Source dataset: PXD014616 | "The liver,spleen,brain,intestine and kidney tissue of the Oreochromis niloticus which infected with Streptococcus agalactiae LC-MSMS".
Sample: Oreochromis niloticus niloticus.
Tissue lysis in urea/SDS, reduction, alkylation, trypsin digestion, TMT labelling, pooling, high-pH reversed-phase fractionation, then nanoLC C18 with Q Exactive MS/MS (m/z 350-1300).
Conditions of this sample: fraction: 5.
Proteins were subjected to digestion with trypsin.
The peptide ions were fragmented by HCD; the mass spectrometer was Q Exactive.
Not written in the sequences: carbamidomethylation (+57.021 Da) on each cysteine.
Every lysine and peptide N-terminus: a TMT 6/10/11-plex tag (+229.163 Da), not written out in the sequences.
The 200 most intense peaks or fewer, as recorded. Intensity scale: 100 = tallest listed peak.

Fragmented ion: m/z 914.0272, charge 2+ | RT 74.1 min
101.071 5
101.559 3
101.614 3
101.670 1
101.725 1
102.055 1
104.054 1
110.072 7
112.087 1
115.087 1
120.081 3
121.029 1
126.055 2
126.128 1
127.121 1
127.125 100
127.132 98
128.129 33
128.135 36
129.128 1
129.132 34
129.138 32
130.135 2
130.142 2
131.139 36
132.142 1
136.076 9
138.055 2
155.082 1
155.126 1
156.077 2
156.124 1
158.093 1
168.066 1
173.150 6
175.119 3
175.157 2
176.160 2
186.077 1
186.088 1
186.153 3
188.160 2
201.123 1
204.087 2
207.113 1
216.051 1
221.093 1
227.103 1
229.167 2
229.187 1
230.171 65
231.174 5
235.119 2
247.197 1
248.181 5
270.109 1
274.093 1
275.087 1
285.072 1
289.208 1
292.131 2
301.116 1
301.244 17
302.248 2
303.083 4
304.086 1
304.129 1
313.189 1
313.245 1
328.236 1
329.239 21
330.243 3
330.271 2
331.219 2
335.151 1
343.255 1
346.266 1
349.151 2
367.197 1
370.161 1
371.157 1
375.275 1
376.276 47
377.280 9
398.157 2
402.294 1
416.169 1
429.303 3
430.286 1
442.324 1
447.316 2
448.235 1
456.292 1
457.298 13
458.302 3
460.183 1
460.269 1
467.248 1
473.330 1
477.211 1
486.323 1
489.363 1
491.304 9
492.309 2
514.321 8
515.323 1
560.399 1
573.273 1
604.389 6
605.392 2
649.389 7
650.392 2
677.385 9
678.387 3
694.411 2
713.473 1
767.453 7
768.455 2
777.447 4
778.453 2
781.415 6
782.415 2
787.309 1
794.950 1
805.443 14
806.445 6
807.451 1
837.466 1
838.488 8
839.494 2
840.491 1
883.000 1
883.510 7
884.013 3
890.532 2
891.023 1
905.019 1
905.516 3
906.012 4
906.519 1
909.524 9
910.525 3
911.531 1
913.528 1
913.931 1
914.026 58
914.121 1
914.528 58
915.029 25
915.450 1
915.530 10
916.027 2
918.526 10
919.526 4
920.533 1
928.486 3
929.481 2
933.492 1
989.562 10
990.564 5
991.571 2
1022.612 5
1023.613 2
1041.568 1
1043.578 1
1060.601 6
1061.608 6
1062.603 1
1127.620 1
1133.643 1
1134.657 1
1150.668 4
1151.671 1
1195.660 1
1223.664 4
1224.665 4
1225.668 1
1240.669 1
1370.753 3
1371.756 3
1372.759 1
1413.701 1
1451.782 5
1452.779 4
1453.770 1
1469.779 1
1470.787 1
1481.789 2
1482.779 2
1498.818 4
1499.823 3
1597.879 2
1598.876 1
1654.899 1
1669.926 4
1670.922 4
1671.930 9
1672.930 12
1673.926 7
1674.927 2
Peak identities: y1 at 376.276; y2 at 491.304; y3 at 604.389; y4 at 767.453; y5 at 838.488; y6 at 909.524; y7 at 1022.612; y8 at 1150.668; y10 at 1370.753; y11 at 1498.818; b1 at 329.239; b2 at 457.298; b3 at 514.321; b4 at 677.385; b5 at 805.443; b6 at 918.526; b7 at 989.562; b8 at 1060.601; b9 at 1223.664; b11 at 1451.782; y8-NH3 at 1133.643; y11-NH3 at 1481.789; b8-NH3 at 1043.578; a1 at 301.244; a2 at 429.303; a3 at 486.323; a4 at 649.389; a5 at 777.447; a6 at 890.532; p-H2O(2+) at 905.019; p-NH3(2+) at 905.516; p(2+) at 914.026; internal QG-CO at 158.093; internal QG at 186.088; internal GY at 221.093; internal YQ at 292.131; internal QLA at 313.189; internal QGY at 349.151; internal QGYQ at 477.211; Q immonium at 101.071; Y immonium at 136.076; intact tag at 230.171; reporter ion at 126.128; reporter ion at 127.121; reporter ion at 127.125; reporter ion at 127.132; reporter ion at 128.129; reporter ion at 128.135; reporter ion at 129.128; reporter ion at 129.132; reporter ion at 129.138; reporter ion at 130.135; reporter ion at 130.142; reporter ion at 131.139; reporter ion 13C at 132.142; intact tag 13C at 231.174; a1 13C at 302.248; b1 13C at 330.243; y1 13C at 377.280; b2 13C at 458.302; y2 13C at 492.309; b3 13C at 515.323; y3 13C at 605.392; a4 13C at 650.392; b4 13C at 678.387; y4 13C at 768.455; a5 13C at 778.453; b5 13C at 806.445; b5 13C2 at 807.451; y5 13C at 839.494; y5 13C2 at 840.491; p-NH3(2+) 13C at 906.012; p-NH3(2+) 13C2 at 906.519; y6 13C at 910.525; y6 13C2 at 911.531; p(2+) 13C at 914.528; p(2+) 13C2 at 915.029; p(2+) 13C3 at 915.530; b6 13C at 919.526; b6 13C2 at 920.533; b7 13C at 990.564; b7 13C2 at 991.571; y7 13C at 1023.613; b8 13C at 1061.608; b8 13C2 at 1062.603; y8 13C at 1151.671; b9 13C at 1224.665; b9 13C2 at 1225.668; y10 13C at 1371.756; y10 13C2 at 1372.759; b11 13C at 1452.779; b11 13C2 at 1453.770; y11 13C at 1499.823
Interpretation: VQGYQLAAYLDK (confidence 0.99)
Chemical formula: C79[13C]8H137N17[15N]2O23 | Calculated monoisotopic mass: 1826.0344 Da | Cleavages seen: 11 of 11 | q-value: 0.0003 | From protein: Uncharacterized protein (LOC100534459, I3JKA2) | Residues: 1330-1341 | Observed mass: 1826.040 Da | Order taken from the database: none